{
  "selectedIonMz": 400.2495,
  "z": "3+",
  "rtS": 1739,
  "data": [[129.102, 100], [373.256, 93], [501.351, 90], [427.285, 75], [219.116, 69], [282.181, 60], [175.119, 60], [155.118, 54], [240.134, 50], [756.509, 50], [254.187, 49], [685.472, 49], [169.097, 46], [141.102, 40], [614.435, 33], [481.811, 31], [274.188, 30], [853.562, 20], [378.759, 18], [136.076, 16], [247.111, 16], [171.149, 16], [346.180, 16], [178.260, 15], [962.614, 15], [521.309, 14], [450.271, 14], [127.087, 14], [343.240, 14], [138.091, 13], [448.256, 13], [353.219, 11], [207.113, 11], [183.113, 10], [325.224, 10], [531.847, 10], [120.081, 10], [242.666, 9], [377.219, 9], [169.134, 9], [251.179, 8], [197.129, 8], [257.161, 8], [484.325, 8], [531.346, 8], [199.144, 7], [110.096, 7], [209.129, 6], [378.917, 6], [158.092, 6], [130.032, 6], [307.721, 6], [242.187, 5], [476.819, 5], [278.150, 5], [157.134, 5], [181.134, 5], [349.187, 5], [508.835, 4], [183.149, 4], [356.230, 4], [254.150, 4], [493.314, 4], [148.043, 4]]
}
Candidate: M(+15.99)VVPAALKVVR
Match confidence: 0.99
Intensity explained: 69%
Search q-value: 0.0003
Order not shown by the fragments: M1-V2
Peak labels: [(141.102, "int. PA-28"), (158.092, "y1-17"), (169.097, "int. PA"), (169.134, "int. VP-28"), (171.149, "int. VV-28"), (175.119, "y1"), (183.113, "b2-64"), (197.129, "int. VP"), (199.144, "int. VV"), (219.116, "a2"), (240.134, "int. PAA"), (242.187, "int. LK"), (242.666, "y4-17(2+)"), (247.111, "b2"), (251.179, "y4(2+)"), (257.161, "y2-17"), (274.188, "y2"), (282.181, "b3-64"), (307.721, "y5(2+)"), (343.240, "y6(2+)"), (346.180, "b3"), (353.219, "int. PAAL"), (356.230, "y3-17"), (373.256, "y3"), (378.759, "y7(2+)"), (378.917, "p-64(3+)"), (427.285, "y8(2+)"), (450.271, "b5-64"), (476.819, "y9(2+)"), (484.325, "y4-17"), (501.351, "y4"), (521.309, "b6-64"), (614.435, "y5"), (685.472, "y6"), (756.509, "y7"), (853.562, "y8")]

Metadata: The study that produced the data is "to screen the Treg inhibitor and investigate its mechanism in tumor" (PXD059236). Sample: Homo sapiens. Conditions of this sample: strain: HEK293T expressing RUNX1-Clu-Myc; genotype: overexpression of RUNX1-Clu-Myc; treatment: MG132 then Lanatoside C; dose: MG132 5 µM; time: MG132 1 h, then Lanatoside C 6 h. The proteins underwent trypsin digestion. Tandem mass spectra were obtained on Orbitrap Fusion Lumos by means of HCD fragmentation.